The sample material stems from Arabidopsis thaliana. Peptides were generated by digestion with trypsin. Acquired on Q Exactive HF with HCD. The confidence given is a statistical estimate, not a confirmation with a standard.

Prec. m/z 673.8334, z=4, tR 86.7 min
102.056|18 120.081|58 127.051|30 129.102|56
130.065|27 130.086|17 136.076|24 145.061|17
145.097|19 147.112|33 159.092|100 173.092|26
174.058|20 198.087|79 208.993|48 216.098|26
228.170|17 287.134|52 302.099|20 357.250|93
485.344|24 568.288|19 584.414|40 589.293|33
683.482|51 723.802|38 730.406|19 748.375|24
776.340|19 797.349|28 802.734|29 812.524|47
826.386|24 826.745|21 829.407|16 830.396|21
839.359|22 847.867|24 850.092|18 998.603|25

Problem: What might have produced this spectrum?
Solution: [Carbamyl]-TAAYGHFGRDDPDFTWEVVKPLK (good)

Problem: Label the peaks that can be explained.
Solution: 147.11: y_1+ +K, 357.25: y_3+ +PL, 485.34: y_4+ +K, 584.41: y_5+ +V, 683.48: y_6+ +V, 812.52: y_7+ +E, 998.60: y_8+ +W, 748.38: y_19+++, 802.73: y_20+++ +Y, 850.09: y_22+++ +AA, 145.06: b_1+ +[Carbamyl]-T, 216.10: b_2+ +A, 287.13: b_3+ +A, 723.80: b_13++, 847.87: b_15++ +FT, 129.10: y_1-H2O+, 130.09: y_1-NH3+, 198.09: b_2-H2O+, 839.36: b_15-NH3++, 228.17: int. VK, 102.06: Imm-E, 120.08: Imm-F, 136.08: Imm-Y, 159.09: Imm-W

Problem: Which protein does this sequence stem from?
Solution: S-adenosylmethionine synthase 3 (METK3, Q9SJL8), residues 365 to 387 (not unique: other genes encoding it, 4).